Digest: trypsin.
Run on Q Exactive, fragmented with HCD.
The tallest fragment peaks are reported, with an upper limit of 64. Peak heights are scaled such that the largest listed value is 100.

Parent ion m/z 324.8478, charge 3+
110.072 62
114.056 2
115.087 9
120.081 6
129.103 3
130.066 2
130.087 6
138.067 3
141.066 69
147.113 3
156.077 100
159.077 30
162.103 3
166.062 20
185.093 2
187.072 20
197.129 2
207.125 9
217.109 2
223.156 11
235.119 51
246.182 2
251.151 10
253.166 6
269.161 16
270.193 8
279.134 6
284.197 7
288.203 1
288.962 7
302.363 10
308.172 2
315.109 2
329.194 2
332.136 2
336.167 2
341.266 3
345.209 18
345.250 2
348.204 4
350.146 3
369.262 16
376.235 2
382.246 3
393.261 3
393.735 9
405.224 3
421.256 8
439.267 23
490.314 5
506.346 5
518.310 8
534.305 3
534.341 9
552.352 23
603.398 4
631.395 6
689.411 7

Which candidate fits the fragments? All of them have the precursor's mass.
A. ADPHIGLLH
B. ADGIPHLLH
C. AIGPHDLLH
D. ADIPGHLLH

Best fit: A
b and y ions that find a matching peak: 9 for A, 5 for B, 3 for C and 5 for D.

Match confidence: confident
Annotation:
110.072  immonium H
138.067  y1-H2O
156.077  y1
159.077  a2
187.072  b2
207.125  int PH-CO
235.119  int PH
251.151  y2-H2O
269.161  y2
284.197  int IGL
308.172  int HIG
345.209  y6++
348.204  int PHI
350.146  int DPH
382.246  y3
393.735  y7++
405.224  int PHIG
421.256  y4-H2O
439.267  y4
518.310  int PHIGL
552.352  y5
631.395  int PHIGLL
689.411  y6